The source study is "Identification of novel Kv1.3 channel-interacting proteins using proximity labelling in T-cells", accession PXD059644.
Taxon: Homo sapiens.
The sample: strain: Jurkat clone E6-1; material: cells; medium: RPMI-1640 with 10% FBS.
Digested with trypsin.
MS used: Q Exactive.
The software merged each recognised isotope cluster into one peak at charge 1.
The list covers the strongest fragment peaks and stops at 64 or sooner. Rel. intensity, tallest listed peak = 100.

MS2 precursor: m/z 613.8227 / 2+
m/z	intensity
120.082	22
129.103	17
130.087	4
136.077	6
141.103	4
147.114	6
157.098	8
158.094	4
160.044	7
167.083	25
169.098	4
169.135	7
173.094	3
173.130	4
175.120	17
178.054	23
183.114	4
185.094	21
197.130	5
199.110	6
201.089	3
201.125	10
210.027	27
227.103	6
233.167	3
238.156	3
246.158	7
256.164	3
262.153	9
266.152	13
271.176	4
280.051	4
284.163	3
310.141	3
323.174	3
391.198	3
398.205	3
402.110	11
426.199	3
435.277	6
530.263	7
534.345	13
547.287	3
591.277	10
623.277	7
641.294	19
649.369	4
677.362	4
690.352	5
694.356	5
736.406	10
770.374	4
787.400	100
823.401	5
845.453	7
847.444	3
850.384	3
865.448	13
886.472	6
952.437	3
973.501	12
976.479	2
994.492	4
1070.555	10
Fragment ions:
175.120: y1 +R
262.153: y2 +S
391.198: y3 +E
591.277: y5 +AE
690.352: y6 +V
787.400: y7 +P
886.472: y8 +V
973.501: y9 +S
1070.555: y10 +P
157.098: b2 +GV
158.094: y1-NH3
770.374: y7-NH3
323.174: b4-H2O
129.103: a2
266.152: internal VPS-H2O
284.163: internal VPS
Putative peptide: GVPSVPVAEESR
Confidence in the match: near certain, 99%
Formula: C52H87N15O19
Calculated monoisotopic mass: 1225.6303 Da
Mass error: +0.5 ppm
Bond coverage: 9 of 11
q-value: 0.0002
Residues whose order the peaks leave open: G1-V2, A8-E9